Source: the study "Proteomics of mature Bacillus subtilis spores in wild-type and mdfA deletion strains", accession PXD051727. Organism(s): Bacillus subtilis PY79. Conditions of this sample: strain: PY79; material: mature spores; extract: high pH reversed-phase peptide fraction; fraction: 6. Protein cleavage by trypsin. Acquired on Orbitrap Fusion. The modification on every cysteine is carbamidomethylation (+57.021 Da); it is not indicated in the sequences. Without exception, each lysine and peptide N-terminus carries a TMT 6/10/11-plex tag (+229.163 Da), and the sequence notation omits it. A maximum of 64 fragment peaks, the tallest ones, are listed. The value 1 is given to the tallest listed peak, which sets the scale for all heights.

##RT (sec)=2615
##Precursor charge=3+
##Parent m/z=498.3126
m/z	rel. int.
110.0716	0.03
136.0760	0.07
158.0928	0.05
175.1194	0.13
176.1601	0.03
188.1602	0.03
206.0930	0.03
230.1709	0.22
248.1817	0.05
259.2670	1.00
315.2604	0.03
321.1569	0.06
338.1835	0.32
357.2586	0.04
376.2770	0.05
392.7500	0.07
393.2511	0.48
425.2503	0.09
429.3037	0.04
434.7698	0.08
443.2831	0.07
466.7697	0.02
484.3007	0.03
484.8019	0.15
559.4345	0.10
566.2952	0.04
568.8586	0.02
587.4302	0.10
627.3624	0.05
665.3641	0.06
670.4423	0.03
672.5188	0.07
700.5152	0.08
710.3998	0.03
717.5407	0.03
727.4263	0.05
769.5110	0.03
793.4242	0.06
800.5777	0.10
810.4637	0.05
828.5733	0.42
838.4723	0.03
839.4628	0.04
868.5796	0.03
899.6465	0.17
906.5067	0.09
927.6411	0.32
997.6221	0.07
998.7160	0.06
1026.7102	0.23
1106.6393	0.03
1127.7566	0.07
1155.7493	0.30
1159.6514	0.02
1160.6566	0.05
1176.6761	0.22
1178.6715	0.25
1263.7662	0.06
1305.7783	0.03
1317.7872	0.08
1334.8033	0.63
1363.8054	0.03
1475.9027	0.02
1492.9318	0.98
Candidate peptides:
1. KLQVVEYR | 99%
Modified residues: only the fixed ones
Formula: C63[13C]8H119N15[15N]2O17
Monoisotopic mass: 1491.9179 Da
Explained intensity: 49%
Backbone bonds with an ion: 7 of 7
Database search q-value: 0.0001
Protein: Stage V sporulation protein B (spoVB, Q00758)
Position in protein: 312-319
Species: Bacillus subtilis
Residues the ladder does not order: none
Matched peaks:
parent+ 1492.9318
b3+ 828.5733
b4+ 927.6411
y2+ 338.1835
b6+ 1155.7493
b5+ 1026.7102
cleaved tag 230.1709
a4+ 899.6465
y1+ 175.1194
b1+ 587.4302
a1+ 559.4345
a3+ 800.5777
y7+ 906.5067
b2+ 700.5152
immonium Y 136.0760
a2+ 672.5188
a6+ 1127.7566
y2-NH3+ 321.1569
a5+ 998.7160
y6+ 793.4242
y5+ 665.3641
y1-NH3+ 158.0928
y4+ 566.2952